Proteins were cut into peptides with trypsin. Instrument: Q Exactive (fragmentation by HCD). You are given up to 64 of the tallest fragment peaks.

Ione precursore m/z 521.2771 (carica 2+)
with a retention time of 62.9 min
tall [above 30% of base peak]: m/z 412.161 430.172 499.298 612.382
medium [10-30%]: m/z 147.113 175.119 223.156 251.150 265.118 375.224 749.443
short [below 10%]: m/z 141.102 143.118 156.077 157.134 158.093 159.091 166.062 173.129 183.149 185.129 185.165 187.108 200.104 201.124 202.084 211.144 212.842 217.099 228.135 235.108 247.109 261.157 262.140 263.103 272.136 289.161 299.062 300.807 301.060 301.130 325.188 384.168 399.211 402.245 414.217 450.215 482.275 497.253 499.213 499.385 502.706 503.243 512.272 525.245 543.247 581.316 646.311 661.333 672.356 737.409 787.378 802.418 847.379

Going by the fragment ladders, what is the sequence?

Precursor at m/z 521.2771 and 2+, hence neutral mass 1040.540 Da.

For the y series, read from the C-terminus and start from water plus a proton (19.018):
y1 175.119: +156.101 = R
y2 289.161: +114.042 = N
y3 402.245: +113.084 = L/I
y4 499.298: +97.053 = P
y5 612.382: +113.084 = L/I
y6 749.443: +137.061 = H
Subtracting the last y ion from MH+: 292.10 = a gap that could be E + Y

So far the sequence reads <gap 292.10>HLPLNR, with masses in place of the unread parts. L = Leu or Ile.

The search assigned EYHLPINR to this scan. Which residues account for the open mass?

The gap of 292.10 is EY, calculated 292.106.
Its calculated mass is 1040.540 Da, and the precursor gives 1040.540.

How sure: 99%
Fragment ions: y1 (175.12); y2 (289.16); y3 (402.25); y4 (499.30); y5 (612.38); y6 (749.44); y6 2+ (375.22); b3 (430.17); y1-NH3 (158.09); y4-NH3 (482.28); b3-H2O (412.16); b4-H2O (525.25); a2 (265.12); precursor-H2O 2+ (512.27); int LP-CO (183.15); int LP (211.14); int HL-CO (223.16); int IN (228.14); int HL (251.15); int YH (301.13); int PIN (325.19)